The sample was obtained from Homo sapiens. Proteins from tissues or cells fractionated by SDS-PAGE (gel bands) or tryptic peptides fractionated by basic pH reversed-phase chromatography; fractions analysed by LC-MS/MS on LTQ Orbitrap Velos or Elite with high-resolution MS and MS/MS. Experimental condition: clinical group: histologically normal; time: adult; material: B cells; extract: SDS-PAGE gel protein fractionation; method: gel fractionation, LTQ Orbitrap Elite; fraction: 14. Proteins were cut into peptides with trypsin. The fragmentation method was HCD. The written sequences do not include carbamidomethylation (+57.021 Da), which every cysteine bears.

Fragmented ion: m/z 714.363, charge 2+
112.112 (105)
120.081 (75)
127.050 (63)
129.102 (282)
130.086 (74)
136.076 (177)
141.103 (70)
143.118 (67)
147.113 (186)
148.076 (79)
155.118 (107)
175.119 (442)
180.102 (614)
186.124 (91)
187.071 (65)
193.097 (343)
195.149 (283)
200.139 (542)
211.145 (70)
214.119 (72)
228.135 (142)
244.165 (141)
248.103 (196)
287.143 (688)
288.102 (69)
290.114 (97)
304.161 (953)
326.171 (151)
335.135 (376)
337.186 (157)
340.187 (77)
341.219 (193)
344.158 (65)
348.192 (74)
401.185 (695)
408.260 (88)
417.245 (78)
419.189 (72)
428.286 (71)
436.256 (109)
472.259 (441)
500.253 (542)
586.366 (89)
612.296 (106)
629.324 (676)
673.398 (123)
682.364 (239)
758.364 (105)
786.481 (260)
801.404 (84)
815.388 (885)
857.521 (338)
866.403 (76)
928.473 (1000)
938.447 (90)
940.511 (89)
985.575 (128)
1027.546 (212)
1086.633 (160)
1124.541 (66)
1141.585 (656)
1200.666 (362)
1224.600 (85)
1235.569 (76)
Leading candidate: [Acetyl]-IMNVIGEPIDER
Probability correct: 0.99
Backbone bonds with an ion: 9 of 11
Source protein: ATP synthase F(1) complex subunit beta, mitochondrial (ATP5F1B, P06576)
Species: Homo sapiens
Neutral mass: 1426.711 Da
Order not fixed by the main ion series: I1-M2, P8-I9
Assigned peaks: y1 = 175.119, NV-28 internal = 186.124, GE internal = 187.071, PI internal = 211.145, NV internal = 214.119, b2 = 287.143, y2 = 304.161, PID internal = 326.171, EPI internal = 340.187, b3 = 401.185, y3 = 419.189, a4 = 472.259, b4 = 500.253, y5-17 = 612.296, y5 = 629.324, y6 = 758.364, y7 = 815.388, y8 = 928.473, y9 = 1027.546, y10 = 1141.585